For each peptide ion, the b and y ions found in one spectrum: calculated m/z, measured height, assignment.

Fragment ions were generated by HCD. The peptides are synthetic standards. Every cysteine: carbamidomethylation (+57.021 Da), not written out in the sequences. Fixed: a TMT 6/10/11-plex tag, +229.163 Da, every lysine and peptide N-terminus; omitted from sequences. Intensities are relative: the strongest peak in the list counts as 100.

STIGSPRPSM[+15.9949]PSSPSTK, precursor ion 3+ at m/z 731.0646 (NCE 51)
Mz 317.202 ab 61 label b1
Mz 331.208 ab 4 label y4²⁺
Mz 376.276 ab 63 label y1
Mz 418.250 ab 100 label b2
Mz 464.774 ab 10 label b7²⁺
Mz 477.323 ab 31 label y2
Mz 531.334 ab 47 label b3
Mz 564.355 ab 24 label y3
Mz 588.355 ab 87 label b4
Mz 661.408 ab 64 label y4
Mz 675.387 ab 80 label b5
Mz 748.440 ab 21 label y5
Mz 772.440 ab 6 label b6
Mz 802.419 ab 2 label y13²⁺
Mz 835.472 ab 7 label y6
Mz 908.459 ab 3 label b16²⁺
Mz 932.525 ab 13 label y7

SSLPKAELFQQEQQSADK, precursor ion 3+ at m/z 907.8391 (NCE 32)
Mz 317.202 ab 8 label b1
Mz 376.276 ab 100 label y1
Mz 404.234 ab 14 label b2
Mz 486.318 ab 8 label b5²⁺
Mz 491.303 ab 25 label y2
Mz 517.318 ab 39 label b3
Mz 521.837 ab 8 label b6²⁺
Mz 562.340 ab 28 label y3
Mz 586.358 ab 64 label b7²⁺
Mz 642.900 ab 50 label b8²⁺
Mz 649.372 ab 56 label y4
Mz 716.434 ab 50 label b9²⁺
Mz 777.430 ab 33 label y5
Mz 780.464 ab 72 label b10²⁺
Mz 844.493 ab 72 label b11²⁺
Mz 905.489 ab 36 label y6
Mz 909.014 ab 69 label b12²⁺
Mz 973.043 ab 42 label b13²⁺
Mz 1034.532 ab 31 label y7
Mz 1037.073 ab 22 label b14²⁺
Mz 1080.589 ab 8 label b15²⁺
Mz 1103.099 ab 31 label y15²⁺
Mz 1162.590 ab 19 label y8
Mz 1171.709 ab 8 label b7
Mz 1173.621 ab 31 label b17²⁺
Mz 1203.157 ab 6 label y17²⁺
Mz 1290.649 ab 8 label y9

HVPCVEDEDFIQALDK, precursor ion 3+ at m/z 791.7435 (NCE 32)
Mz 362.194 ab 9 label b4²⁺
Mz 367.229 ab 10 label b1
Mz 376.276 ab 58 label y1
Mz 411.728 ab 5 label b5²⁺
Mz 466.298 ab 42 label b2
Mz 476.250 ab 8 label b6²⁺
Mz 491.303 ab 32 label y2
Mz 533.763 ab 18 label b7²⁺
Mz 598.284 ab 10 label b8²⁺
Mz 604.387 ab 38 label y3
Mz 655.798 ab 100 label b9²⁺
Mz 675.424 ab 42 label y4
Mz 723.381 ab 5 label b4
Mz 729.332 ab 25 label b10²⁺
Mz 803.482 ab 31 label y5
Mz 822.449 ab 10 label b5
Mz 916.567 ab 11 label y6
Mz 951.492 ab 7 label b6
Mz 1066.519 ab 6 label b7
Mz 1310.588 ab 14 label b9
Mz 1457.657 ab 7 label b10
Mz 1570.741 ab 5 label b11

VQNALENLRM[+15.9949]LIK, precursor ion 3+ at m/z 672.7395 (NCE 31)
Mz 329.239 ab 50 label b1
Mz 376.276 ab 100 label y1
Mz 566.857 ab 50 label y7²⁺
Mz 634.370 ab 100 label b9²⁺
Mz 844.490 ab 100 label y12²⁺
Mz 884.504 ab 50 label b6

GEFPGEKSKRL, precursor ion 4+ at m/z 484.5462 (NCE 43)
Mz 132.102 ab 3 label y1
Mz 287.192 ab 14 label b1
Mz 288.203 ab 4 label y2
Mz 363.922 ab 9 label y5³⁺
Mz 366.750 ab 2 label y4²⁺
Mz 416.234 ab 100 label b2
Mz 458.294 ab 13 label y8³⁺
Mz 507.317 ab 10 label y9³⁺
Mz 549.994 ab 14 label b9³⁺
Mz 550.331 ab 11 label y10³⁺
Mz 563.303 ab 50 label b3
Mz 602.342 ab 5 label b7²⁺
Mz 638.411 ab 6 label y7²⁺
Mz 645.858 ab 3 label b8²⁺
Mz 686.937 ab 16 label y8²⁺
Mz 717.377 ab 9 label b5
Mz 760.472 ab 3 label y9²⁺
Mz 846.419 ab 5 label b6

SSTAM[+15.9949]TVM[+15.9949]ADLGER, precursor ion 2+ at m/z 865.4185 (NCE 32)
Mz 175.119 ab 33 label y1
Mz 317.202 ab 17 label b1
Mz 404.234 ab 11 label b2
Mz 474.267 ab 100 label y4
Mz 505.282 ab 11 label b3
Mz 576.319 ab 17 label b4
Mz 660.331 ab 6 label y6
Mz 723.354 ab 6 label b5
Mz 824.402 ab 39 label b6
Mz 906.435 ab 11 label y8
Mz 923.471 ab 11 label b7
Mz 1256.570 ab 6 label b10

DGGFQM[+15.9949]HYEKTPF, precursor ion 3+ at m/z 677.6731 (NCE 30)
Mz 166.086 ab 7 label y1
Mz 263.139 ab 94 label y2
Mz 345.197 ab 36 label b1
Mz 364.187 ab 16 label y3
Mz 402.219 ab 4 label b2
Mz 459.240 ab 36 label b3
Mz 507.279 ab 10 label y6²⁺
Mz 509.734 ab 93 label b7²⁺
Mz 575.808 ab 64 label y7²⁺
Mz 591.266 ab 45 label b8²⁺
Mz 606.308 ab 69 label b4
Mz 649.326 ab 10 label y8²⁺
Mz 655.787 ab 39 label b9²⁺
Mz 721.445 ab 57 label y4
Mz 734.367 ab 100 label b5
Mz 834.416 ab 7 label b10²⁺
Mz 850.487 ab 98 label y5
Mz 881.402 ab 46 label b6
Mz 884.940 ab 7 label b11²⁺
Mz 1013.551 ab 82 label y6
Mz 1018.461 ab 4 label b7
Mz 1150.609 ab 19 label y7

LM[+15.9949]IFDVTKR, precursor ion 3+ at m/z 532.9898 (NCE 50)
Mz 175.119 ab 100 label y1
Mz 266.692 ab 31 label y2²⁺
Mz 317.216 ab 7 label y3²⁺
Mz 343.254 ab 90 label b1
Mz 366.750 ab 66 label y4²⁺
Mz 424.264 ab 4 label y5²⁺
Mz 490.290 ab 23 label b2
Mz 497.798 ab 6 label y6²⁺
Mz 554.340 ab 4 label y7²⁺
Mz 603.374 ab 5 label b3
Mz 633.424 ab 6 label y3
Mz 732.493 ab 12 label y4
Mz 847.520 ab 7 label y5
Mz 865.469 ab 1 label b5
Mz 994.588 ab 11 label y6
Mz 1107.672 ab 2 label y7

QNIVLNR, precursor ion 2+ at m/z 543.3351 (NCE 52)
Mz 175.119 ab 54 label y1
Mz 289.162 ab 7 label y2
Mz 358.229 ab 36 label b1
Mz 402.246 ab 10 label y3
Mz 472.272 ab 100 label b2
Mz 501.314 ab 7 label y4
Mz 585.356 ab 36 label b3
Mz 614.398 ab 3 label y5
Mz 684.424 ab 9 label b4
Mz 728.441 ab 3 label y6

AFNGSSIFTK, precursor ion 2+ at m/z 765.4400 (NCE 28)
Mz 301.207 ab 100 label b1
Mz 376.276 ab 79 label y1
Mz 448.276 ab 68 label b2
Mz 477.323 ab 68 label y2
Mz 562.319 ab 42 label b3
Mz 619.340 ab 21 label b4
Mz 624.392 ab 95 label y3
Mz 706.372 ab 27 label b5
Mz 737.476 ab 32 label y4
Mz 793.404 ab 44 label b6
Mz 824.508 ab 28 label y5
Mz 906.488 ab 58 label b7
Mz 911.540 ab 17 label y6
Mz 968.561 ab 33 label y7
Mz 1053.557 ab 33 label b8
Mz 1082.604 ab 30 label y8
Mz 1154.604 ab 26 label b9
Mz 1229.673 ab 51 label y9

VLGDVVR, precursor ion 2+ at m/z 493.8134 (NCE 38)
Mz 175.119 ab 100 label y1
Mz 274.187 ab 5 label y2
Mz 329.239 ab 29 label b1
Mz 373.256 ab 66 label y3
Mz 442.323 ab 10 label b2
Mz 488.283 ab 2 label y4
Mz 499.344 ab 6 label b3
Mz 545.304 ab 8 label y5
Mz 614.371 ab 87 label b4
Mz 658.388 ab 18 label y6
Mz 713.440 ab 33 label b5
Mz 812.508 ab 9 label b6

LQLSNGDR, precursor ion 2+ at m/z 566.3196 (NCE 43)
Mz 175.119 ab 100 label y1
Mz 290.146 ab 3 label y2
Mz 343.254 ab 42 label b1
Mz 347.167 ab 7 label y3
Mz 461.210 ab 5 label y4
Mz 471.313 ab 67 label b2
Mz 548.242 ab 10 label y5
Mz 584.397 ab 21 label b3
Mz 661.326 ab 12 label y6
Mz 671.429 ab 13 label b4
Mz 785.472 ab 6 label b5
Mz 789.385 ab 16 label y7
Mz 842.493 ab 2 label b6
Mz 957.520 ab 14 label b7

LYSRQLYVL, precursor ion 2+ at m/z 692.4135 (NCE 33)
Mz 132.102 ab 3 label y1
Mz 231.170 ab 15 label y2
Mz 343.254 ab 23 label b1
Mz 375.229 ab 15 label b4²⁺
Mz 394.234 ab 1 label y3
Mz 439.258 ab 13 label b5²⁺
Mz 439.758 ab 3 label y7²⁺
Mz 495.800 ab 19 label b6²⁺
Mz 506.318 ab 8 label b2
Mz 507.318 ab 2 label y4
Mz 577.332 ab 100 label b7²⁺
Mz 593.350 ab 4 label b3
Mz 626.866 ab 96 label b8²⁺
Mz 635.376 ab 6 label y5
Mz 749.451 ab 6 label b4
Mz 791.477 ab 2 label y6
Mz 878.509 ab 8 label y7
Mz 990.593 ab 5 label b6
Mz 1041.573 ab 23 label y8
Mz 1153.657 ab 9 label b7
Mz 1252.725 ab 2 label b8

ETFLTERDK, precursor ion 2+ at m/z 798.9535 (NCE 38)
Mz 359.213 ab 25 label b1
Mz 376.276 ab 100 label y1
Mz 460.260 ab 17 label b2
Mz 491.303 ab 8 label y2
Mz 607.329 ab 17 label b3
Mz 611.319 ab 17 label b8²⁺
Mz 619.851 ab 17 label y8²⁺
Mz 647.404 ab 8 label y3
Mz 720.413 ab 17 label b4
Mz 1106.604 ab 17 label b7
Mz 1221.631 ab 17 label b8
Mz 1238.694 ab 8 label y8